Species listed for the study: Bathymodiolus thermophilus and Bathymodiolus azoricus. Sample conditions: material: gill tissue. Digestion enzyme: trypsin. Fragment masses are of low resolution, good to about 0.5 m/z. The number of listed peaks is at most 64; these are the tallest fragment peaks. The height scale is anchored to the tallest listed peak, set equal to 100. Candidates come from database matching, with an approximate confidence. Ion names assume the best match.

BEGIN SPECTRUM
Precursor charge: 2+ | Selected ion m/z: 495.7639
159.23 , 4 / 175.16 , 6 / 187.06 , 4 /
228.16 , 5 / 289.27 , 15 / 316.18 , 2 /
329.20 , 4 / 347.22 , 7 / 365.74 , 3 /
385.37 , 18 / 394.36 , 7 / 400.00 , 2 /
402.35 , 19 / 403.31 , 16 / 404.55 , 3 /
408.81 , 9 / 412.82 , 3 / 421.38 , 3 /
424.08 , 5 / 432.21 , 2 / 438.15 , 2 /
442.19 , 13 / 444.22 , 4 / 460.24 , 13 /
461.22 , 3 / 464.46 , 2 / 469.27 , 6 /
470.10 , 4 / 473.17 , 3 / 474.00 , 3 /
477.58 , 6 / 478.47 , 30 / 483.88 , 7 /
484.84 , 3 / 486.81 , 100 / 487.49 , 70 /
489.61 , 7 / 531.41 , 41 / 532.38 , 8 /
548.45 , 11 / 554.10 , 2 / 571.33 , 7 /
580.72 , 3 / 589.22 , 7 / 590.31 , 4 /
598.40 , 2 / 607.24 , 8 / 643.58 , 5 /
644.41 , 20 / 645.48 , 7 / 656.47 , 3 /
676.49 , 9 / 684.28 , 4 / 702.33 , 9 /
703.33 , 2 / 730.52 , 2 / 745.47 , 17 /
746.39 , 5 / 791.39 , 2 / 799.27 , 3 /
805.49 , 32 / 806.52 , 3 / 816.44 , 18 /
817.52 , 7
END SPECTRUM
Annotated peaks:
  289.27 y2 +NR
  402.35 y3 +L
  531.41 y4 +E
  644.41 y5 +L
  745.47 y6 +T
  408.81 y7^2 +A
  347.22 b4
  460.24 b5 +L
  589.22 b6 +E
  702.33 b7 +L
  385.37 y3-NH3
  228.16 b3-H2O
  329.20 b4-H2O
  442.19 b5-H2O
  571.33 b6-H2O
  816.44 y7 or b8
  486.81 p-H2O^2
  461.22 b5+i
  532.38 y4+i
  590.31 b6+i
  645.48 y5+i
  703.33 b7+i
  746.39 y6+i
Leading candidate: SSATLELNR (0.99)
Formula: C40H71N13O16
Error: -0.9 ppm
Share of listed intensity explained: 54%
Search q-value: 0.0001
Neutral mass: 989.513 Da